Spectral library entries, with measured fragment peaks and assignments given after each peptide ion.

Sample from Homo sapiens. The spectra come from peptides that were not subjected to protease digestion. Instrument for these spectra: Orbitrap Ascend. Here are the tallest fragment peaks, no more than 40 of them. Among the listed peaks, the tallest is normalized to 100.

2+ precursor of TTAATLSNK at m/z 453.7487
116.0707 9
129.1022 20 y1-H2O
130.0864 17 y1-NH3
143.0817 12
143.1180 9
147.1129 5 y1
157.0973 5
159.1130 84
161.0923 9
171.0766 6
171.1128 6
175.1080 11 a2
185.0923 8 b2-H2O
187.1078 9
189.0874 5
203.1028 6 b2
216.1345 5
226.1191 6
240.1347 4
256.1296 6 b3-H2O
258.1448 7
261.1561 10 y2
275.1720 7
327.1664 5 b4-H2O
374.2402 8
428.2148 7 b5-H2O
461.2727 7 y4
562.3199 18 y5
563.2854 11
631.3770 7
633.3585 9 y6
649.3306 6
700.3992 8
702.3801 5
704.3900 13 y7
705.3519 17
718.4108 43
720.3905 100
736.3672 9
888.4763 13
Confidence: confident

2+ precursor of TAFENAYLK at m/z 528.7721
120.0809 19 immonium F
129.1026 6 y1-H2O
132.1020 9
136.0759 22 immonium Y
143.0818 5
145.0974 31 a2
161.0923 4
173.0926 9 b2
187.1444 13
201.1237 4
207.1134 5
219.1342 5
223.0205 5
233.0957 4
249.1244 5
249.1600 17
354.1165 10
412.2138 5
519.7664 5 precursor-H2O²⁺
520.3112 4
549.3153 6
590.2941 5
600.3827 7
608.3405 17 y5
618.3581 7
650.3643 14
703.3774 25
708.3685 4
737.3826 26 y6
772.3969 8
781.4203 47
812.4800 4
837.4120 5
841.3618 8
850.4208 9
868.4282 15
884.4526 100 y7
924.4241 6
925.4020 7
955.4897 5 y8
Confidence: confident

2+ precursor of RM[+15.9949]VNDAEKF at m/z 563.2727
128.1070 2
129.1024 28
130.0864 2
136.0758 4
143.0815 2
161.0919 2
173.1288 4
201.1234 3
240.1347 7
294.1813 7 y2
329.1463 2
415.7087 2
457.7372 2
464.2148 4
475.0024 2
489.7392 2
490.2248 4
494.2622 2 y4
568.2875 5 b5-CH4SO
632.2833 8 b5
639.3212 4 b6-CH4SO
646.3150 6
703.3187 7 b6
740.3671 4
761.3401 5
768.3657 26 b7-CH4SO
788.4399 2
804.3619 2
813.3799 2
832.3632 39 b7
924.4079 10
955.4781 2
960.4494 3 b8
961.5061 3
966.5117 9
1026.4429 2
1061.5364 26
1079.5438 3
1107.5259 8
1125.5438 100 precursor
Confidence: confident